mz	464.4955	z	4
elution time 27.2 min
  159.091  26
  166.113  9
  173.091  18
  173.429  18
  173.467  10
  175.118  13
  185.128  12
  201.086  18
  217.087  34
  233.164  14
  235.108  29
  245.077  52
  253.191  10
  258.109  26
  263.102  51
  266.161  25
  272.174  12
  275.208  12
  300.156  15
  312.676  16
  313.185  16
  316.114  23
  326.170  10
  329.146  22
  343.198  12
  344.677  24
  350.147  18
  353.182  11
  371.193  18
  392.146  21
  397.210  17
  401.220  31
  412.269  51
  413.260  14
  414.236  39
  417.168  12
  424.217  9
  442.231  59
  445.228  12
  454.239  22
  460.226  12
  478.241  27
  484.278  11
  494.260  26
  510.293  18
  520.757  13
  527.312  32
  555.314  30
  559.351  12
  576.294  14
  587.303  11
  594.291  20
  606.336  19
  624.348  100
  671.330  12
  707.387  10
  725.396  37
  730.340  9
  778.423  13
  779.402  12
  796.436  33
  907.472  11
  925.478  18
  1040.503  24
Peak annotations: [(185.128, "b2"), (258.109, "int AEG"), (275.208, "y2"), (300.156, "int EGL"), (312.676, "y5++"), (316.114, "int DEA"), (329.146, "int AAEG"), (350.147, "int PDH"), (371.193, "int AEGL"), (392.146, "int FDE"), (412.269, "y3"), (414.236, "a5"), (424.217, "b5-H2O"), (442.231, "b5"), (454.239, "y8-H2O++"), (478.241, "int PDHK"), (520.757, "y9++"), (555.314, "b6"), (594.291, "y10++"), (606.336, "y5-H2O"), (624.348, "y5"), (707.387, "y6-H2O"), (725.396, "y6"), (778.423, "y7-H2O"), (779.402, "y7-NH3"), (796.436, "y7"), (907.472, "y8-H2O"), (925.478, "y8"), (1040.503, "y9")]
Rank 1: IAAEGLIFDEATPDHKK
Estimated confidence: 0.99
Modified residues: none; Elemental formula: C83H131N21O27; Intensity explained: 53%; Bonds covered: 11 of 16; Protein: Elongation factor Ts (tsf, Q8R600); Position in protein: 56-72; Taxon: Fusobacterium nucleatum; Stretches of unproven order: I1-A2, A3-G5, P13-D14

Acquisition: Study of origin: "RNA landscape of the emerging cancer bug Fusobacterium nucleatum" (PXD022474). Biological source: Fusobacterium nucleatum subsp. nucleatum ATCC 23726. The study maps the RNA landscape of Fusobacterium nucleatum and tests the regulatory sRNA FoxI by proteomics. Total protein or outer membrane fractions were analysed from bacteria carrying an empty vector, a FoxI overexpression plasmid, or a plasmid expressing the mutant FoxI-3C, with a gel region of interest analysed. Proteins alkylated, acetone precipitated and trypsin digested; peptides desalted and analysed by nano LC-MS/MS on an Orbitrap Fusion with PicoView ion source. Sample details: strain: ATCC 23726. The enzyme used for digestion was trypsin. Spectra were recorded on Orbitrap Fusion using HCD fragmentation.